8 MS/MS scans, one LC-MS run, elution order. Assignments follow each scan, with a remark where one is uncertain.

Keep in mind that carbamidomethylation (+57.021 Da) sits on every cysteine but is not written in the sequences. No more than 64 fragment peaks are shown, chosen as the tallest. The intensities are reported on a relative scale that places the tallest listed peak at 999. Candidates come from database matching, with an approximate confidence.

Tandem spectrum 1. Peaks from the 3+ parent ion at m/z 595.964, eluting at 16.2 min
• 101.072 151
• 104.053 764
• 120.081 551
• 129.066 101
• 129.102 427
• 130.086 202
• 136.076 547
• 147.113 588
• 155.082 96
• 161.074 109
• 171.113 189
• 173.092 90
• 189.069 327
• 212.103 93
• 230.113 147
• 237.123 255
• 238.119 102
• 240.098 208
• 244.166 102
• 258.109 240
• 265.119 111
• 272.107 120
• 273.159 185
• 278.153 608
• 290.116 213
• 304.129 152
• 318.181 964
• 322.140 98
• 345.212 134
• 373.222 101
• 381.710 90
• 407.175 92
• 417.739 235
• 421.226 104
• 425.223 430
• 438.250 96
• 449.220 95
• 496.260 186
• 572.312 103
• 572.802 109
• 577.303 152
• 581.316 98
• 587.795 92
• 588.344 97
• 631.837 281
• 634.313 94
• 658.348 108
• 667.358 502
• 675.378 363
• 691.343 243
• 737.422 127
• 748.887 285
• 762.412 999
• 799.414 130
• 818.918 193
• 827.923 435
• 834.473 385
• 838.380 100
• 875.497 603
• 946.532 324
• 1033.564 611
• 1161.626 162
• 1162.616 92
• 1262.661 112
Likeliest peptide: MGTYATQSALSSSRPTK
Conf.: 0.99
Molecular formula: C74H124N22O27S
Monoisotopic mass: 1784.8727 Da
Measured neutral mass: 1784.870 Da
Order not fixed by the main ion series: S13-R14, P15-T16
Ion assignments: {"imm Q": 101.072, "imm M": 104.053, "y1-H2O": 129.102, "y1-NH3": 130.086, "imm Y": 136.076, "y1": 147.113, "int(AT-H2O)": 155.082, "a2": 161.074, "int(AT)": 173.092, "b2": 189.069, "int(TQ-H2O)": 212.103, "int(TQ)": 230.113, "int(TY-CO)": 237.123, "int(TY)": 265.119, "b3-H2O": 272.107, "b3": 290.116, "int(GTY-H2O)": 304.129, "int(GTY)": 322.140, "y3": 345.212, "y7++": 381.710, "y8++": 438.250, "y11-H2O++": 572.312, "y11-NH3++": 572.802, "y11++": 581.316, "y5": 588.344, "y12++": 631.837, "y6-NH3": 658.348, "y13++": 667.358, "y6": 675.378, "y14++": 748.887, "y7": 762.412, "y15++": 799.414, "y16-H2O++": 818.918, "y16++": 827.923, "y8": 875.497, "y9": 946.532, "y10": 1033.564, "y11": 1161.626, "y12": 1262.661}

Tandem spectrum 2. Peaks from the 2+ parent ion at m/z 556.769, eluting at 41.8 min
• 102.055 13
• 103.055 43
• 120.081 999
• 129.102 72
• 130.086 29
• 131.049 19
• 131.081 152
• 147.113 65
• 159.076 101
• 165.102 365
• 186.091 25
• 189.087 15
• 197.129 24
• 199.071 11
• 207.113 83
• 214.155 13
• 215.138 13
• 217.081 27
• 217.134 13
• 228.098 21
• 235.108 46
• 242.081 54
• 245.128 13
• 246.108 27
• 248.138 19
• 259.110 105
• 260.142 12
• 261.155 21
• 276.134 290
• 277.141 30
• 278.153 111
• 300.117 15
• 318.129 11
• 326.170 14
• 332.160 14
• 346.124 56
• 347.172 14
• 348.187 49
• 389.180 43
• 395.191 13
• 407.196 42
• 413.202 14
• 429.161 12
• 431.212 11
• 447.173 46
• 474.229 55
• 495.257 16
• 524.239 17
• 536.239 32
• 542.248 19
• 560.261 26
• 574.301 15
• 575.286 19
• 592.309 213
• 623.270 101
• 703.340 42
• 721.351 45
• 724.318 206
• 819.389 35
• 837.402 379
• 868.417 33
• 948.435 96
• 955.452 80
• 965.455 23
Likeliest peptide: M[+15.9949]QLTQFSNK
Conf.: 0.55
Measured neutral mass: 1111.523 Da
Ion assignments: {"imm F": 120.081, "y1-H2O": 129.102, "y1-NH3": 130.086, "y1": 147.113, "y2": 261.155, "y3": 348.187, "b3": 389.180, "y4": 495.257, "b8-H2O": 948.435}

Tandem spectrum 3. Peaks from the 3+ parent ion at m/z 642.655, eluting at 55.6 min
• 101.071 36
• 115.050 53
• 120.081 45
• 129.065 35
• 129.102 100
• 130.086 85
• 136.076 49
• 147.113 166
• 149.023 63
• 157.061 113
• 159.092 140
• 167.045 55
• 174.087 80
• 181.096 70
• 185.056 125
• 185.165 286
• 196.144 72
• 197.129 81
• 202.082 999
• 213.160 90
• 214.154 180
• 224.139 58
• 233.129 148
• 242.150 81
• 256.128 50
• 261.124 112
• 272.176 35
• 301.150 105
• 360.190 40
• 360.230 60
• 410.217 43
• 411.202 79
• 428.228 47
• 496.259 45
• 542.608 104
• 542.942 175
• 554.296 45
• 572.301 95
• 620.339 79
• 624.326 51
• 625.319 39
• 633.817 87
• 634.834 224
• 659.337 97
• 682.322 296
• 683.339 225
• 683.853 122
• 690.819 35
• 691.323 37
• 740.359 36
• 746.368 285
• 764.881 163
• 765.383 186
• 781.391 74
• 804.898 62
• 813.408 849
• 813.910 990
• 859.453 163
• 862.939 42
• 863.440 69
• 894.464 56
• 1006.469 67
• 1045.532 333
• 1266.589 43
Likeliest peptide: SNVPYVMNRGSTPYGGVK
Conf.: 0.90
Molecular formula: C84H132N24O26S
Monoisotopic mass: 1924.9465 Da
Measured neutral mass: 1924.943 Da
Order not fixed by the main ion series: S1-N2, Y5-V6, M7-T12, P13-V17
Ion assignments: {"y1-H2O": 129.102, "y1-NH3": 130.086, "imm Y": 136.076, "y1": 147.113, "a2": 174.087, "b2-NH3": 185.056, "b2": 202.082, "b3": 301.150, "int(VPY)": 360.190, "y15+++": 542.608, "y15+++ isotope": 542.942, "y6": 620.339, "y12++": 633.817, "y14++": 764.881, "y14++ isotope": 765.383, "y15-NH3++": 804.898, "y15++": 813.408, "y15++ isotope": 813.910, "y16++": 862.939, "y16++ isotope": 863.440}

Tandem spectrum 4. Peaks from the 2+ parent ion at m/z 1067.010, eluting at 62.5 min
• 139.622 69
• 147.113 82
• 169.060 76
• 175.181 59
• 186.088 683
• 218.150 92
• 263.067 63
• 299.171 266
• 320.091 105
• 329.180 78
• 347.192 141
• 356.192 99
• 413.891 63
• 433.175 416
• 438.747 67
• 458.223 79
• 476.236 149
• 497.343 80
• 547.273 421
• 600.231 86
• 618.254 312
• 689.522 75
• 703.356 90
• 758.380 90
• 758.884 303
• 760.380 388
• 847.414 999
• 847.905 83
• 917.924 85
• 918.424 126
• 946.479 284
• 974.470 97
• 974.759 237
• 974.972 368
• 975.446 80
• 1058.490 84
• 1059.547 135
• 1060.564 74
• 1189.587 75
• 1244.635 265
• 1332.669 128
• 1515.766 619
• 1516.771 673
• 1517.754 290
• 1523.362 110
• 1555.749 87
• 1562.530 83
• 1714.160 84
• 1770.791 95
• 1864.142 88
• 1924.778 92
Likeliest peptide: GQIGM[+15.9949]DPSSGQLVSGGVAEEAK
Conf.: 0.99
Molecular formula: C87H145N25O35S
Monoisotopic mass: 2132.0056 Da
Measured neutral mass: 2132.005 Da
Order not fixed by the main ion series: G1-Q2, M5-D6, P7-S9, G10-Q11, G16-V17
Ion assignments: {"y1": 147.113, "b2-NH3": 169.060, "b2": 186.088, "y2": 218.150, "int(M[+15.9949]D)": 263.067, "b3": 299.171, "int(GM[+15.9949]D)": 320.091, "y3-H2O": 329.180, "y3": 347.192, "b4": 356.192, "int(IGM[+15.9949]D)": 433.175, "y4-H2O": 458.223, "y4": 476.236, "y5": 547.273, "b6": 618.254, "y7": 703.356, "y16++": 758.380, "y8": 760.380, "y9": 847.414, "y19++": 917.924, "y19++ isotope": 918.424, "y10": 946.479, "y20++": 974.470, "p-NH3++": 1058.490, "y11": 1059.547, "y13": 1244.635, "y16": 1515.766, "y16 isotope": 1516.771}

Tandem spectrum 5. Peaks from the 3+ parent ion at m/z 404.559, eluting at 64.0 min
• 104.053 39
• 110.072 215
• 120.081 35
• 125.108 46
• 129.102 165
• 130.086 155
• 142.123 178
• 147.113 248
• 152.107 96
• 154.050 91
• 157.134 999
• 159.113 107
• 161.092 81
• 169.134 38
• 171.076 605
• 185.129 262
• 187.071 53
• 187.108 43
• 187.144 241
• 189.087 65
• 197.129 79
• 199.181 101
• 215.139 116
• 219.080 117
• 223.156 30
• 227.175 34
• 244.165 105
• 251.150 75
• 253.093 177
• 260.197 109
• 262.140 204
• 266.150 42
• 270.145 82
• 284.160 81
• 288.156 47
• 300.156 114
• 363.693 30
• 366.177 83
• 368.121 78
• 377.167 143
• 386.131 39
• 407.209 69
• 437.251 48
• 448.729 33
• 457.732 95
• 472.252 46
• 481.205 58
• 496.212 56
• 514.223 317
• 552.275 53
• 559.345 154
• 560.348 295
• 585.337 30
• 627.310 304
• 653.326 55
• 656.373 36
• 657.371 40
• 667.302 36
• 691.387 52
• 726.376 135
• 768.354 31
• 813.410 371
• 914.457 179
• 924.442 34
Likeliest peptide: ALLTSVLHDDK
Conf.: 0.99
Molecular formula: C53H90N14O18
Monoisotopic mass: 1210.6558 Da
Measured neutral mass: 1210.655 Da
Order not fixed by the main ion series: A1-L2
Ion assignments: {"imm H": 110.072, "y1-H2O": 129.102, "y1-NH3": 130.086, "y1": 147.113, "a2": 157.134, "int(SV-CO)": 159.113, "b2": 185.129, "int(SV)": 187.108, "int(LT-CO)": 187.144, "y3++": 189.087, "int(LT-H2O)": 197.129, "int(LL-CO)": 199.181, "int(LT)": 215.139, "int(LH-CO)": 223.156, "int(LL)": 227.175, "int(LH)": 251.150, "int(HD)": 253.093, "y2": 262.140, "int(TSV-H2O)": 270.145, "int(TSV)": 288.156, "y6++": 363.693, "int(LHD)": 366.177, "int(HDD)": 368.121, "y3": 377.167, "y7++": 407.209, "int(SVLH)": 437.251, "y8-H2O++": 448.729, "y8++": 457.732, "int(LHDD)": 481.205, "y4-H2O": 496.212, "y4": 514.223, "y5": 627.310, "y6": 726.376, "y7": 813.410, "y8": 914.457}

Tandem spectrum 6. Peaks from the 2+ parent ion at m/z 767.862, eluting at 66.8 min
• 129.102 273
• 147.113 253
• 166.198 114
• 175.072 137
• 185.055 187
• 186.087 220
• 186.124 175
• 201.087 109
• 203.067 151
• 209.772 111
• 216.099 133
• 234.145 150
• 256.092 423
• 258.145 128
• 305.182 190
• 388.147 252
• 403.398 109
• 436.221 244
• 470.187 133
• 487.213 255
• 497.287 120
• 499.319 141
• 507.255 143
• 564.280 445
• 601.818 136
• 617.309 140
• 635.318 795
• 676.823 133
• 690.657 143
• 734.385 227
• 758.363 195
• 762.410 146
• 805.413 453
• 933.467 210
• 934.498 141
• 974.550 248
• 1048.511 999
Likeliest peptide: DSANVDQAVAGAMASK
Conf.: 0.99
Molecular formula: C61H103N19O25S
Monoisotopic mass: 1533.7093 Da
Measured neutral mass: 1533.709 Da
Order not fixed by the main ion series: D1-S2, A3-N4
Ion assignments: {"y1-H2O": 129.102, "y1": 147.113, "a2": 175.072, "b2-H2O": 185.055, "int(AN)": 186.087, "b2": 203.067, "y2": 234.145, "b3-H2O": 256.092, "y3": 305.182, "b4": 388.147, "y4": 436.221, "b5-NH3": 470.187, "b5": 487.213, "y5": 507.255, "y6": 564.280, "y7-H2O": 617.309, "y7": 635.318, "y8": 734.385, "y9": 805.413, "y10": 933.467, "y11": 1048.511}

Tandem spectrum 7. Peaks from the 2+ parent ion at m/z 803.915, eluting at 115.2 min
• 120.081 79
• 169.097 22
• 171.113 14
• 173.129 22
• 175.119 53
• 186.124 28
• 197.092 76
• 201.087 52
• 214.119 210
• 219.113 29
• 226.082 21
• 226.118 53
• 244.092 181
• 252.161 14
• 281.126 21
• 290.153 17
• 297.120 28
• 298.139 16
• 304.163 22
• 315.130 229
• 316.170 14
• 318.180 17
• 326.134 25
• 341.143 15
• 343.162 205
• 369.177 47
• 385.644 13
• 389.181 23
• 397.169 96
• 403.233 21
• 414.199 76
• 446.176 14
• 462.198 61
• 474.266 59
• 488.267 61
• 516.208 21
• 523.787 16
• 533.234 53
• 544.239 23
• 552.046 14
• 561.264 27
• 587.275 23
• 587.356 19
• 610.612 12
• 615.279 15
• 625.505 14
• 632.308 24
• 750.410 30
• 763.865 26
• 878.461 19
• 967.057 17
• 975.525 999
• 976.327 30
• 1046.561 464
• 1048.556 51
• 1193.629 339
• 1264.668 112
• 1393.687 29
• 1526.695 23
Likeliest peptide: VNEAFAPQYLAVER
Conf.: 0.99
Molecular formula: C73H111N19O22
Monoisotopic mass: 1605.8151 Da
Measured neutral mass: 1605.815 Da
Order not fixed by the main ion series: V1-N2
Ion assignments: {"imm F": 120.081, "int(AP)": 169.097, "int(AV)": 171.113, "y1": 175.119, "a2": 186.124, "b2-NH3": 197.092, "int(EA)": 201.087, "b2": 214.119, "int(AF)": 219.113, "int(NE-H2O)": 226.082, "int(PQ)": 226.118, "int(NE)": 244.092, "int(NEA-H2O)": 297.120, "y2": 304.163, "int(NEA)": 315.130, "b3-NH3": 326.134, "b3": 343.162, "int(PQY)": 389.181, "b4-NH3": 397.169, "y3": 403.233, "b4": 414.199, "int(NEAF)": 462.198, "y4": 474.266, "y8++": 488.267, "y9++": 523.787, "b5-NH3": 544.239, "b5": 561.264, "y5": 587.356, "b6-NH3": 615.279, "b6": 632.308, "y6": 750.410, "y7": 878.461, "y8": 975.525, "y9": 1046.561, "y10": 1193.629, "y11": 1264.668}

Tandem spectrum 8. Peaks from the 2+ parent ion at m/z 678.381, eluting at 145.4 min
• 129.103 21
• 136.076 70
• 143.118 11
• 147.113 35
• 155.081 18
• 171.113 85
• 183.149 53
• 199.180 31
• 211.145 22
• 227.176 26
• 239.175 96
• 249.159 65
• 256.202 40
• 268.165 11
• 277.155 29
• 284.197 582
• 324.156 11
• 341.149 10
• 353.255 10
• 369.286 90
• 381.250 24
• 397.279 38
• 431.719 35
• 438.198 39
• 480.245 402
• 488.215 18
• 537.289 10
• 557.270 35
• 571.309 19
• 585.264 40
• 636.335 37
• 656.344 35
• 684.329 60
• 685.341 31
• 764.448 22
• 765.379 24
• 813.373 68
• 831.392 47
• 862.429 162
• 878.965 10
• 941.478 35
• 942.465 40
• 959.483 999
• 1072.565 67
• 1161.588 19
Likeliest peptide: LGILPPENFVEK
Conf.: 0.99
Molecular formula: C64H102N14O18
Monoisotopic mass: 1354.7497 Da
Measured neutral mass: 1354.747 Da
Order not fixed by the main ion series: L1-G2, N8-E11
Ion assignments: {"y1-H2O": 129.103, "a2": 143.118, "y1": 147.113, "b2": 171.113, "int(LP-CO)": 183.149, "int(IL-CO)": 199.180, "int(LP)": 211.145, "int(IL)": 227.176, "a3": 256.202, "b3": 284.197, "int(PPE)": 324.156, "a4": 369.286, "int(GILP)": 381.250, "b4": 397.279, "y7++": 431.719, "int(PPEN)": 438.198, "y8++": 480.245, "int(PENF)": 488.215, "int(PPENF)": 585.264, "y5": 636.335, "y6": 765.379, "y7": 862.429, "y8-H2O": 941.478, "y8-NH3": 942.465, "y8": 959.483, "y9": 1072.565}

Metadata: Species: Homo sapiens. The method of fragmentation was HCD.